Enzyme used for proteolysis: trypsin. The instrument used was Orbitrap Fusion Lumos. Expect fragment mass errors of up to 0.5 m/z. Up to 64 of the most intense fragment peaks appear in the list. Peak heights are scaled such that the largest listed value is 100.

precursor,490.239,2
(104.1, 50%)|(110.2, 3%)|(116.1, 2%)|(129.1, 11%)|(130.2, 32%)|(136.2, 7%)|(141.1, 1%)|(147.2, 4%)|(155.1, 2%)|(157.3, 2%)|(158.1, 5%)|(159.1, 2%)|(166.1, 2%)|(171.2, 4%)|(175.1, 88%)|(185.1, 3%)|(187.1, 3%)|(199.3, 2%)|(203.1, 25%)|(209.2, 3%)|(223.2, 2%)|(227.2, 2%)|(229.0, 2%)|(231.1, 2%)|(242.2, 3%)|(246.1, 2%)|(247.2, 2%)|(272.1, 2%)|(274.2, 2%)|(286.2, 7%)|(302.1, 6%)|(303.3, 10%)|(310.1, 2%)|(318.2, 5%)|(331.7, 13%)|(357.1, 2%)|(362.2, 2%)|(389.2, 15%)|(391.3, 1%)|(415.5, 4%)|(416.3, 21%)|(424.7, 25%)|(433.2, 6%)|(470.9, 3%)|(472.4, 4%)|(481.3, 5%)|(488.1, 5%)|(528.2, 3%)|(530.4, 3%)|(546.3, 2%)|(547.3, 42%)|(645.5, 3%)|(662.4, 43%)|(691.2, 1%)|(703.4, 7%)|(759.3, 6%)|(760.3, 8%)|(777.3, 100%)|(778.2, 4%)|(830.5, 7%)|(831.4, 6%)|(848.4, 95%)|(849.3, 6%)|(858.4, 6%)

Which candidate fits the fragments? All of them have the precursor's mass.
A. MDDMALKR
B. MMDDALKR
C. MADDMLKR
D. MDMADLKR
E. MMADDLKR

C, that is, MADDMLKR. Match counts for b and y ions: 8 for A, 6 for B, 14 for C, 7 for D and 5 for E.

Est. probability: 0.99
Peak identities:
y_2: 303.3
y_3: 416.3
y_4: 547.3
y_4++: 274.2
y_5: 662.4
y_5++: 331.7
y_6: 777.3
y_6++: 389.2
y_7: 848.4
y_7++: 424.7
b_2: 203.1
b_3: 318.2
b_4: 433.2
y_1-NH3: 158.1
y_2-NH3: 286.2
y_4-NH3: 530.4
y_6-H2O: 759.3
y_6-NH3: 760.3
y_7-H2O: 830.5
b_2-H2O: 185.1
y_1 or a_2: 175.1
precursor-H2O++: 481.3
y_6 13C: 778.2
y_7 13C: 849.3